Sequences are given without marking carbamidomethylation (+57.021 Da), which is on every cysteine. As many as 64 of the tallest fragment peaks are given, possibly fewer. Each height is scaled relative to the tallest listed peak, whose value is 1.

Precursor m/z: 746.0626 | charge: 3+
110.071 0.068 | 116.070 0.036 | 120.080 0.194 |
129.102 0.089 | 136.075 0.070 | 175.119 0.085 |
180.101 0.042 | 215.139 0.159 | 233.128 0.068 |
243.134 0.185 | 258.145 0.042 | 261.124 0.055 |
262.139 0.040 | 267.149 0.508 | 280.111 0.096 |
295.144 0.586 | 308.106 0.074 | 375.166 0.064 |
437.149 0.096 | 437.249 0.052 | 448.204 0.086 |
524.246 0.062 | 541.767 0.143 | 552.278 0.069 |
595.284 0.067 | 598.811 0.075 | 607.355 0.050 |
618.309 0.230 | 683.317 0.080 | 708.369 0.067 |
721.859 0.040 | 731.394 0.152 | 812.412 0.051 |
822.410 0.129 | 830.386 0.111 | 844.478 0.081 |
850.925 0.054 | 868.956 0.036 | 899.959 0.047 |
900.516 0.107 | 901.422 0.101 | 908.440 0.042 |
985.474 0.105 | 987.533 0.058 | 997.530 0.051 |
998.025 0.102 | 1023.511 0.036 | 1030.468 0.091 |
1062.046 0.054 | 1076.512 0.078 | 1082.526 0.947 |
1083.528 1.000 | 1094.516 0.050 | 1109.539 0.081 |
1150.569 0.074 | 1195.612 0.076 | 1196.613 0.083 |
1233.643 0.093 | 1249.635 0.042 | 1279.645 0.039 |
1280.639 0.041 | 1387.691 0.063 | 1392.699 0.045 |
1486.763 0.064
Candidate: IETGVIHVGDEVE[+14.0157]LLGLGEDK (prob. 90%)
PTMs: methylation on E13; Calculated monoisotopic mass: 2235.1634 Da; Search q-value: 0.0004; Protein: Elongation factor Tu (tuf, A0A2G9IHV0); Residues: 233-253; Taxon: Prevotella intermedia; Precursor neutral mass: 2235.166 Da; Order not shown by the fragments: T3-V5, G9-E11, G16-L17, G18-E19, D20-K21
Peak identities:
| m/z | ion |
|---|---|
| 110.071 | imm. H |
| 129.102 | y1-H2O+ |
| 215.139 | a2+ |
| 243.134 | b2+ |
| 262.139 | y2+ |
| 448.204 | y4+ |
| 618.309 | y6+ |
| 708.369 | y20+++ |
| 731.394 | y7+ |
| 812.412 | y15++ |
| 844.478 | y8+ |
| 868.956 | y16++ |
| 987.533 | y9+ |
| 997.530 | y19++ |
| 998.025 | y19++ M+1 |
| 1062.046 | y20++ |
| 1150.569 | b11+ |
| 1249.635 | b12+ |
| 1387.691 | y13+ |
| 1392.699 | b13+ |
| 1486.763 | y14+ |

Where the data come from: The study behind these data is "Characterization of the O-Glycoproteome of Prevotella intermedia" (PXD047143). Origin (species): Prevotella intermedia ATCC 25611 = DSM 20706. Peptides were produced with trypsin as the protease. Instrument used: Orbitrap Fusion Lumos.